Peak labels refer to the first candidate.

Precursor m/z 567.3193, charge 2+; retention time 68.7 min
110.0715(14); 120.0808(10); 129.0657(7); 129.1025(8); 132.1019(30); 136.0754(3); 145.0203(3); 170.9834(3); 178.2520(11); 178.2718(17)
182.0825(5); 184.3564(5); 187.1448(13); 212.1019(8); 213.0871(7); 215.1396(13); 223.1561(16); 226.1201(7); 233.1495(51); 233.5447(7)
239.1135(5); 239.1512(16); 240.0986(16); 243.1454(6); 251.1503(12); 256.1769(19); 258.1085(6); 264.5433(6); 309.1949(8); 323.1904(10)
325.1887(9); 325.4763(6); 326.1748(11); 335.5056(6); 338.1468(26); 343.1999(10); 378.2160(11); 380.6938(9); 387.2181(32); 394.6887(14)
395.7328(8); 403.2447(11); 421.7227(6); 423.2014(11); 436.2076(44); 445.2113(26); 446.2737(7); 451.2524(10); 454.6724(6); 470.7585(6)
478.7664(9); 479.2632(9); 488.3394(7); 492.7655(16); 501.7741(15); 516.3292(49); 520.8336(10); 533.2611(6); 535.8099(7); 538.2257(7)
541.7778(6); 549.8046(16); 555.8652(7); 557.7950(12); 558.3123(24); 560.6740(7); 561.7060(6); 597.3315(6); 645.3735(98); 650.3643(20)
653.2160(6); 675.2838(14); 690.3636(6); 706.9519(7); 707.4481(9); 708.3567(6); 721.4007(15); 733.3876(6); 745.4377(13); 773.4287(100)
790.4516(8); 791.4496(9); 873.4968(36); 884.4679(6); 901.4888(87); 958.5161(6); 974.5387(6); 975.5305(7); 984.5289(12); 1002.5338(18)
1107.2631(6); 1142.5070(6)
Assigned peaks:
- 132.1019: y1+ +L
- 233.1495: y2+ +T
- 256.1769: b2+ +VR
- 403.2447: b3+ +F
- 516.3292: b4+ +L
- 645.3735: b5+ +E
- 323.1904: b5++
- 773.4287: b6+ +Q
- 387.2181: b6++
- 901.4888: b7+ +Q
- 451.2524: b7++
- 1002.5338: b8+ +T
- 501.7741: b8++
- 215.1396: y2-H2O+
- 343.1999: y3-H2O+
- 239.1512: b2-NH3+
- 378.2160: b6-H2O++
- 884.4679: b7-NH3+
- 984.5289: b8-H2O+
- 492.7655: b8-H2O++
- 745.4377: a6+
- 873.4968: a7+
- 974.5387: a8+
- 558.3123: prec-H2O++
- 240.0986: int EQ-H2O
- 258.1085: int EQ
- 120.0808: imm F
Candidate: VRFLEQQTL, 0.99
Mods: none | Elemental formula: C51H84N14O15 | Monoisotopic mass: 1132.6241 Da | Precursor error: -0.0 ppm | Cleavages seen: 7 of 8 | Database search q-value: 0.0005 | Source protein: Small kinetochore-associated protein (KNSTRN, Q9Y448) | Residues: 287-295 | Taxon: Homo sapiens | Measured neutral mass: 1132.624 Da | Residues the ladder does not order: V1-R2

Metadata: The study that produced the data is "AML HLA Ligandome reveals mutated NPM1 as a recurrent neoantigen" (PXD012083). Sample species: Homo sapiens. The study profiles HLA class I and class II (HLA-DR) ligandomes of primary acute myeloid leukemia tumor samples and two AML cell lines to look for endogenous neoantigens from recurrent shared mutations such as NPM1. Thirteen patient PBMC samples were each measured three times with complementary acquisition methods on an Orbitrap Elite, and the cell lines were measured on a Fusion Lumos. The analysis was done without digesting the sample with a protease. Spectra were acquired by HCD fragmentation.